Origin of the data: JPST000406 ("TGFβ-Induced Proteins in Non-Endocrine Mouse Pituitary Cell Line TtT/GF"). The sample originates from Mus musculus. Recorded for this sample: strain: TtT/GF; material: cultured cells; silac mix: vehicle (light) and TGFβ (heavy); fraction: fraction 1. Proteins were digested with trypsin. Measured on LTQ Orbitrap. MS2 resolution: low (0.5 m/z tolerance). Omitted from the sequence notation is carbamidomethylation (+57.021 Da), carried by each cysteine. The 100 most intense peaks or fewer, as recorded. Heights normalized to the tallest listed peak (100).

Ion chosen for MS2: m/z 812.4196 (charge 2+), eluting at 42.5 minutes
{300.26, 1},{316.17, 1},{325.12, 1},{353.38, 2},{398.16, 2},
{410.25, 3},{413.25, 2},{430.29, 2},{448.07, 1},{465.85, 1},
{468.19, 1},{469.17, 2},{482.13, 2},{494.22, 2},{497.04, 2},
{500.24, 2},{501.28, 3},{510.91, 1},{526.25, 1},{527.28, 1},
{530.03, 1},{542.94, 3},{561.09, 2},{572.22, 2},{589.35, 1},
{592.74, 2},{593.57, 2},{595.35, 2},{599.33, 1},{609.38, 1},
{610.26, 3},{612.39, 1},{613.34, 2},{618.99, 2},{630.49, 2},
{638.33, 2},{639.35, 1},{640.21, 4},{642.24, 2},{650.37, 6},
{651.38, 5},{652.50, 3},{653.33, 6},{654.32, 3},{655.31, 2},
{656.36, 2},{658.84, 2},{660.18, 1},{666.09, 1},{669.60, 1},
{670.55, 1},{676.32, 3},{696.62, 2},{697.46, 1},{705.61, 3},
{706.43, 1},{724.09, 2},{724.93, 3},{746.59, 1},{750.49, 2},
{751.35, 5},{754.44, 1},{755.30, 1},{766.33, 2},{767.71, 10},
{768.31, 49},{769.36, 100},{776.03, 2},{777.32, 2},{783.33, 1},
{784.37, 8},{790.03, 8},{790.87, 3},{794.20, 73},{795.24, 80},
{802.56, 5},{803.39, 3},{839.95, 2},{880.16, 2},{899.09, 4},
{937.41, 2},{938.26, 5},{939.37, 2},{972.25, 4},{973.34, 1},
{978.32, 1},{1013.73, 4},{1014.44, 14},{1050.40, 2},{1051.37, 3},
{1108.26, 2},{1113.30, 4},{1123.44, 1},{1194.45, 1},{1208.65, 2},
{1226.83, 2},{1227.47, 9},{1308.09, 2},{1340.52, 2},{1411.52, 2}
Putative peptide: VIAINVDDPDAANYK(+6.02)
Confidence in the match: fairly high
Calculated mass: 1622.8247 Da; Backbone bonds with an ion: 9 of 14; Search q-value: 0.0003; Protein's organism: Mus musculus; Precursor neutral mass: 1622.825 Da
Fragment annotation: y4 = 501.28; y5 = 572.22; y7 = 784.37; y9 = 1014.44; y10 = 1113.30; y11 = 1227.47; y12 = 1340.52; y13 = 1411.52; b6 = 610.26; b9 = 937.41